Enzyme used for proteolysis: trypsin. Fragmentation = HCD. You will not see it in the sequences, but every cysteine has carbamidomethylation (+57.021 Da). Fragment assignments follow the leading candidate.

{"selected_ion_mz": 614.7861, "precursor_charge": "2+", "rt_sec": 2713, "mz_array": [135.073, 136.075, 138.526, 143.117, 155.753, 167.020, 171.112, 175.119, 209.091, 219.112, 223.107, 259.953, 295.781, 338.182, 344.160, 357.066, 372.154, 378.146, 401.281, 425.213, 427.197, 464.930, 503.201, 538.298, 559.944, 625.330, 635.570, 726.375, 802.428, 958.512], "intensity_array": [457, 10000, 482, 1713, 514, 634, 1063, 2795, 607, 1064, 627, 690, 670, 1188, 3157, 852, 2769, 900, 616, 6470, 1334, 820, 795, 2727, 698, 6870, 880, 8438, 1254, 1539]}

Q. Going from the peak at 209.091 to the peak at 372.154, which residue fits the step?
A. The difference is 163.063, which corresponds to tyrosine (Y), residue mass 163.063.

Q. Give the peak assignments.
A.
136.075 → Y immonium
726.375 → y6
625.330 → y5
425.213 → y3
344.160 → a3
175.119 → y1
372.154 → b3
538.298 → y4
338.182 → y2
209.091 → b2

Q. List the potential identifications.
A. {"[-17.0265]-QPYMTSISYR": "very strong, 99%"}

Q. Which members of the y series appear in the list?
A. y1, y2, y3, y4, y5 and y6.